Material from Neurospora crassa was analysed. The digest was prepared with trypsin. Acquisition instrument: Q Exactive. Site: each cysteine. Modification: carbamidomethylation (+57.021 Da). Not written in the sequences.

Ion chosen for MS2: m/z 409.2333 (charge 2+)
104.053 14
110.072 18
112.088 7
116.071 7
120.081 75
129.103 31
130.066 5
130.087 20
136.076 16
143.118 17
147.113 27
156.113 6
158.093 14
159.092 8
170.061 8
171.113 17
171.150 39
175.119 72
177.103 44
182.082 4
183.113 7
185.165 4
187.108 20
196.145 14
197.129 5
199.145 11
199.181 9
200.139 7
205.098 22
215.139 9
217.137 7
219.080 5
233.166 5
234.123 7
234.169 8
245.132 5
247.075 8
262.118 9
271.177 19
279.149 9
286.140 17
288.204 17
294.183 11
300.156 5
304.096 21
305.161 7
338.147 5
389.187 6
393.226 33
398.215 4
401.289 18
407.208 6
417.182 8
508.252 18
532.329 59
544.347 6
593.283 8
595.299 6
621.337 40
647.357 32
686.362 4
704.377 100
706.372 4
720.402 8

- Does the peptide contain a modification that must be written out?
  Nope.

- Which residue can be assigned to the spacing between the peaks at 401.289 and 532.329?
  The separation is 131.040, consistent with methionine (M) at residue mass 131.040.

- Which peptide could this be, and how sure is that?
  #1 LGDMILR [0.99]

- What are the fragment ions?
  175.119,y1
288.204,y2
401.289,y3
532.329,y4
647.357,y5
704.377,y6
171.113,b2
286.140,b3
417.182,b4
158.093,y1-NH3
271.177,y2-NH3
686.362,y6-H2O
143.118,a2
389.187,a4
304.096,internal GDM
104.053,imm M
112.088,imm R-NH3

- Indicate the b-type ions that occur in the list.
  b2, b3 and b4.